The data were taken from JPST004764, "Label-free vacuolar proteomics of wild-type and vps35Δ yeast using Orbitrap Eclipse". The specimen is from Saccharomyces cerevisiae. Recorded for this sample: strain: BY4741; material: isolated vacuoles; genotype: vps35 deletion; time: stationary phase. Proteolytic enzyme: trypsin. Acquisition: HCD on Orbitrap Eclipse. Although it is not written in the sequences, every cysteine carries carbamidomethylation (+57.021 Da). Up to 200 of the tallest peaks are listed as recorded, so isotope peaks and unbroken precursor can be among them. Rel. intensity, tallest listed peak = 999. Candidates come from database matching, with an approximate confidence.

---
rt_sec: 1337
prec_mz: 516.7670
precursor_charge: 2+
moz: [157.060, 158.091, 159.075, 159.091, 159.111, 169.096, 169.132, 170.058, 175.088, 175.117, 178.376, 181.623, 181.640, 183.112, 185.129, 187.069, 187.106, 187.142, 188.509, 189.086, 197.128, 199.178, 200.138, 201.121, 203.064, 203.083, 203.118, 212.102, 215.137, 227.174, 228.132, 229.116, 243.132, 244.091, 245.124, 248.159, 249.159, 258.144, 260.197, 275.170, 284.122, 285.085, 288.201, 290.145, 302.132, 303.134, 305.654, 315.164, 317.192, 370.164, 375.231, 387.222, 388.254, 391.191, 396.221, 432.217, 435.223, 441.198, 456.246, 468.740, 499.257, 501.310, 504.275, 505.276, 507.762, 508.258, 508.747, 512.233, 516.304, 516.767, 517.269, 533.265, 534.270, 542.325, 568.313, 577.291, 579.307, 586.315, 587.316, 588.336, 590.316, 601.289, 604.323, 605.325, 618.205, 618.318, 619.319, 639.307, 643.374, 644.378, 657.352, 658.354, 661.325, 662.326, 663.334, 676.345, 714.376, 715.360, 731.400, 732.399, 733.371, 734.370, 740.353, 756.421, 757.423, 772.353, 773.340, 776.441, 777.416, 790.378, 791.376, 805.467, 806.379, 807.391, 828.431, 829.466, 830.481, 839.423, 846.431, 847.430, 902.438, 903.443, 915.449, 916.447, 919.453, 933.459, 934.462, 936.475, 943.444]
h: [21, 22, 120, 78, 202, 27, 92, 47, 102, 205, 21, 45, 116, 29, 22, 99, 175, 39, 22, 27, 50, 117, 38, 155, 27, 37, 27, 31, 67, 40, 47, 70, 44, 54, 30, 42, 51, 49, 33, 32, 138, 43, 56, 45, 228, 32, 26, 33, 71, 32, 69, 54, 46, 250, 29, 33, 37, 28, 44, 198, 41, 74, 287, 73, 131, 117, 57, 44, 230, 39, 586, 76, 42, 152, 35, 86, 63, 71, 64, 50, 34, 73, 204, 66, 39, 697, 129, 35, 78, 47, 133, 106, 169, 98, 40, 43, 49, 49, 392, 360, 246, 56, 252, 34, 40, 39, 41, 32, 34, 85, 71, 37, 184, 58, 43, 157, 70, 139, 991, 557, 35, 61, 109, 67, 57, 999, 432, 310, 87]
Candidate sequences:
  VSDLNLTDR | 0.99
Mods: none; Monoisotopic mass: 1031.5247 Da; Precursor error: -5.1 ppm; Backbone bonds with an ion: 8 of 8; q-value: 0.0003; Protein match: Nucleoporin POM34 (POM34, Q12445); Neutral mass: 1031.519 Da
Marked peaks:
ion	m/z
y8+	933.46
y7+	846.43
y5+	618.32
y7+ iso1	847.43
y8+ iso1	934.46
y6+	731.40
y6+ iso1	732.40
y4+	504.28
y3+	391.19
b3+	302.13
y1+	175.12
a2+	159.11
b2+	187.11
internal DL-CO	201.12
b3-H2O+	284.12
parent-H2O++	507.76
y5+ iso1	619.32
y8-H2O+	915.45
y4+ iso1	505.28
y5-NH3+	601.29
internal DL	229.12
internal LT	215.14
y8-H2O+ iso1	916.45
internal LT-H2O	197.13
y6-NH3+	714.38
internal LN	228.13
y2+	290.15
internal DLNL	456.25
b5-NH3+	512.23
parent++	516.77
internal LT-CO	187.14
internal LN-CO	200.14
b3+ iso1	303.13
b2-H2O+	169.10
internal SD	203.06
y1-NH3+	158.09